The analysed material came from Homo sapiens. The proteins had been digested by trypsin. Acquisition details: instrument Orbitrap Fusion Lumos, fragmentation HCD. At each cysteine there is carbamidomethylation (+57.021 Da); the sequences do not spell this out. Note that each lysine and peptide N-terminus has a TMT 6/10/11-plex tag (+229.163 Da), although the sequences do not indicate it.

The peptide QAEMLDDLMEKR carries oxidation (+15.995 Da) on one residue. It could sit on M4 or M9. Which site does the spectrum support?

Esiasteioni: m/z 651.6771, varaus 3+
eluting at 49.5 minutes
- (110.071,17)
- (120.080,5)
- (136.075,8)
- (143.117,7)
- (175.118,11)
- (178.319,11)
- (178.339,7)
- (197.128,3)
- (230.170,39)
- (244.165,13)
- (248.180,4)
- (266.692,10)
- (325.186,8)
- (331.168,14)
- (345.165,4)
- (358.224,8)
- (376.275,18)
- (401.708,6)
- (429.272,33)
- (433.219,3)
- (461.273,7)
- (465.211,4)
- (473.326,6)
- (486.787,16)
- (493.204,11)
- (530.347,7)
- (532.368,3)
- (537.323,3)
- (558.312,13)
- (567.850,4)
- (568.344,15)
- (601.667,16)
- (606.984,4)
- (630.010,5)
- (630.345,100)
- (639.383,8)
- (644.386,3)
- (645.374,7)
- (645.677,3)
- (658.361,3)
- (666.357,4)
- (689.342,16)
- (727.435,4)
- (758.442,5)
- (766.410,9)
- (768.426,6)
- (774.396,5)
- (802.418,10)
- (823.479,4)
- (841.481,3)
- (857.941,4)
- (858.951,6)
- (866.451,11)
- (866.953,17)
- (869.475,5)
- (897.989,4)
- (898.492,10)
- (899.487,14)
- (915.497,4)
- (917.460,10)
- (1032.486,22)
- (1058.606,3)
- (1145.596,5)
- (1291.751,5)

The location is M9: QAEMLDDLM(ox)EKR. The evidence from b4 at 689.342, b5 at 802.418 and b7 at 1032.486 fits M9 and not M4.

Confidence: 99%
Annotated peaks:
175.118: y1
230.170: cleaved tag
266.692: y2 2+
358.224: b1
429.272: b2
461.273: y5 2+
532.368: y2
558.312: b3
630.345: p-CH4SO 3+
644.386: y3-NH3
645.677: p-H2O 3+
689.342: b4
802.418: b5
917.460: b6
1032.486: b7